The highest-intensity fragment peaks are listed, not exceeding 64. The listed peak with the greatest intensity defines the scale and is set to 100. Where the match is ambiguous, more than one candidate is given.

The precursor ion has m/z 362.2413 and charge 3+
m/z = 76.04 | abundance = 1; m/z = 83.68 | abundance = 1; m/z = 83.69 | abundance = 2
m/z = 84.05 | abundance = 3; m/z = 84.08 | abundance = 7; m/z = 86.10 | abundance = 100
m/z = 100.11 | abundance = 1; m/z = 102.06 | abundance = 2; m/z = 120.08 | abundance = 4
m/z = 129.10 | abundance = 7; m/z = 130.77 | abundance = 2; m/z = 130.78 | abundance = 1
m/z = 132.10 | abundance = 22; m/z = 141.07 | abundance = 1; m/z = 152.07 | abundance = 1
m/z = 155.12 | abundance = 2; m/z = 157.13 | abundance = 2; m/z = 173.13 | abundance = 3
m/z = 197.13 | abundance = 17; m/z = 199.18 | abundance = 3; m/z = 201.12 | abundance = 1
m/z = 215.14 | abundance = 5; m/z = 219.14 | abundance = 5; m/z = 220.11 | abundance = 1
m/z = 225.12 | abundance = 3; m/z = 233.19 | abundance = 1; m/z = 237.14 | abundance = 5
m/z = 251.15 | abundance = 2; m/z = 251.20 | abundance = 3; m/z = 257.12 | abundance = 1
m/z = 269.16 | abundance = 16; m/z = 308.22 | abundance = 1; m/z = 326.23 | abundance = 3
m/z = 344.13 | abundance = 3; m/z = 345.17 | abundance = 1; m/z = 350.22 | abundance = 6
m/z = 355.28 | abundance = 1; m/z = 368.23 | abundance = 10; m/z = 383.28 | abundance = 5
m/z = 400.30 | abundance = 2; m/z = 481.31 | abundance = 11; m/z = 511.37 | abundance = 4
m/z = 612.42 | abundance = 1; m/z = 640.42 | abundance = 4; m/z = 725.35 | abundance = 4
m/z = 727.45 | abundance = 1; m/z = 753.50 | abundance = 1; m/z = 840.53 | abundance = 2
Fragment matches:
m/z 132.10: y1
m/z 215.14: b2
m/z 640.42: b6
m/z 727.45: b7
m/z 840.53: b8
m/z 197.13: b2-H2O
m/z 612.42: a6
m/z 173.13: int. SI-CO
m/z 201.12: int. SI
m/z 383.28: int. LLR
m/z 86.10: imm L/I
Hits:
* TLLRGVSIII 45%
* RLLKESLLL 45%

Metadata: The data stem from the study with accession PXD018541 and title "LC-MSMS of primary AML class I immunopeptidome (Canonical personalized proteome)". Taxonomy: Homo sapiens. Sample details: material: leukemic blasts; clinical group: acute myeloid leukemia; extract: MHC class I peptides. Data were acquired on peptides that had not been treated with a protease. Acquisition was done on Q Exactive HF.